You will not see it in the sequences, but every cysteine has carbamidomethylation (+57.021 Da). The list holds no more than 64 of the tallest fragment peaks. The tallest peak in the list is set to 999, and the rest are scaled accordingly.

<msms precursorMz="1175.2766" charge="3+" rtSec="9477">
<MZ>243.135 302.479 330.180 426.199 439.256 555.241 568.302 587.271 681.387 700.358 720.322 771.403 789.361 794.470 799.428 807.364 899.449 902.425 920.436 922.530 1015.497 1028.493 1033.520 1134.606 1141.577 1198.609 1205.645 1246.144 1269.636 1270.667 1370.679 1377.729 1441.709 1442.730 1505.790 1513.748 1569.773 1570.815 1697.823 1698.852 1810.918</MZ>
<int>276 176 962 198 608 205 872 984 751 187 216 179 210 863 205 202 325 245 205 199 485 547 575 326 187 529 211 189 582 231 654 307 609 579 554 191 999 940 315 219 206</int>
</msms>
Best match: FSLEGGESLIPLLDEILQGAATAGLEGAAIGM(+15.99)AHR (confident, 99%)
Modifications: oxidation on M32 | Formula: C154H251N41O51S | Theoretical neutral mass: 3522.8028 Da | Mass error: +1.5 ppm | Intensity explained: 63% | Cleavages seen: 17 of 34
Peak assignments: 1569.773 y17, 587.271 y5, 330.180 b3-H2O, 1370.679 y14, 1441.709 y15, 439.256 internal PLLD, 1269.636 y13, 1033.520 b10, 1028.493 y10, 1198.609 y12, 1015.497 b10-H2O, 1134.606 y12-CH4SO, 899.449 y9, 1697.823 y18, 1377.729 y15-CH4SO, 243.135 internal LE, 902.425 b9-H2O, 720.322 b7, 1205.645 y13-CH4SO, 1810.918 y19, 920.436 b9, 807.364 b8, 1246.144 y25(2+), 700.358 y6, 1141.577 y11, 771.403 y7

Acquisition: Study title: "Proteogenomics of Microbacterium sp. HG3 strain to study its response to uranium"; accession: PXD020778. This sample is of Microbacterium sp. origin. Experimental condition: strain: HG3. The digest was prepared with trypsin. The mass spectrometer used for acquisition was Q Exactive HF.